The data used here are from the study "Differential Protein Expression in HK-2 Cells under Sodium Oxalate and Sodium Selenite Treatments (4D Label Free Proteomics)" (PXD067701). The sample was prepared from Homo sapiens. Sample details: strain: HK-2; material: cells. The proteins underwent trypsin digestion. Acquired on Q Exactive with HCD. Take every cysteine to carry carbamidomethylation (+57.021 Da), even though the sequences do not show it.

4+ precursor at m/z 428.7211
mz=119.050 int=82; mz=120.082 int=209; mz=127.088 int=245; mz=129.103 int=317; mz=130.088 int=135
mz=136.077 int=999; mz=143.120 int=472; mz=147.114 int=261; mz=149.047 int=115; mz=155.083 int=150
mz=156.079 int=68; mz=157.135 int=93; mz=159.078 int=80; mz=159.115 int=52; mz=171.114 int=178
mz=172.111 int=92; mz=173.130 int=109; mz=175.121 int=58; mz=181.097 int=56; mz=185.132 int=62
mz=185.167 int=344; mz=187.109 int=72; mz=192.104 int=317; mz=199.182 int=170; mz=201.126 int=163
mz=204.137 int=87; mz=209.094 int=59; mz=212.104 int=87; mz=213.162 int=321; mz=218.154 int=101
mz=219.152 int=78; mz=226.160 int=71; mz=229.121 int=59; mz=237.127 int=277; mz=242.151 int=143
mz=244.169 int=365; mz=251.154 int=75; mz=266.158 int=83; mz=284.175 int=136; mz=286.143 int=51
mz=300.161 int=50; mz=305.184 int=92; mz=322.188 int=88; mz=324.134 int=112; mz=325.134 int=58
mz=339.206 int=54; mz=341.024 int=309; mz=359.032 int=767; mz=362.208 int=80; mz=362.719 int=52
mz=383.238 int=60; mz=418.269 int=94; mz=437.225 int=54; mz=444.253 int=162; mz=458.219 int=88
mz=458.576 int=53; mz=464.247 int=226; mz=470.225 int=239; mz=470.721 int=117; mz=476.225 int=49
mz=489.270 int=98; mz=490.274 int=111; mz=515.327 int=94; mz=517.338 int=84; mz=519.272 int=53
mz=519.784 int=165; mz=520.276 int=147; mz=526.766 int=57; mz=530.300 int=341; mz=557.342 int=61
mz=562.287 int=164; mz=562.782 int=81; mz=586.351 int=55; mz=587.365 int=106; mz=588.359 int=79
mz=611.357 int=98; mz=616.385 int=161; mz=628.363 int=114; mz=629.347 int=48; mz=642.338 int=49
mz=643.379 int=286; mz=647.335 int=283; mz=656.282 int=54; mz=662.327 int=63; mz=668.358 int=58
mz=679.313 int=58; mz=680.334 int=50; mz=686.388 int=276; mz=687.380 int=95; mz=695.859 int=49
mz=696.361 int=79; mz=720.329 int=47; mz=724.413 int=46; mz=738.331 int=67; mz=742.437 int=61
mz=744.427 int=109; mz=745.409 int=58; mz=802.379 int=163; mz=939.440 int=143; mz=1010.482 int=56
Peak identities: [(129.103, "y1-H2O"), (130.088, "y1-NH3"), (136.077, "Y immonium"), (147.114, "y1"), (212.104, "int. GPG"), (237.127, "a2"), (242.151, "int. GLA"), (284.175, "y2"), (322.188, "int. AIH"), (339.206, "int. PGLA"), (383.238, "y3"), (464.247, "y12^3+"), (470.225, "y7^2+"), (476.225, "b5"), (526.766, "y8^2+"), (562.287, "y9^2+"), (642.338, "y5"), (647.335, "y11^2+"), (695.859, "y12^2+"), (696.361, "y12^2+ isotope"), (802.379, "y6"), (939.440, "y7")]
What it could be:
  YTGPGLAIHCMQVHK (confidence 99%)
Molecular formula: C75H118N22O20S2; Monoisotopic mass: 1710.8334 Da; Precursor error: +12.8 ppm; Intensity explained: 29%; Backbone bonds with an ion: 11 of 14; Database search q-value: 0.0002; Source protein: BUB3-interacting and GLEBS motif-containing protein ZNF207 (ZNF207, O43670); Location: 45-59; Organism: Homo sapiens; Neutral mass: 1710.855 Da; Order not fixed by the main ion series: Y1-G3, M11-Q12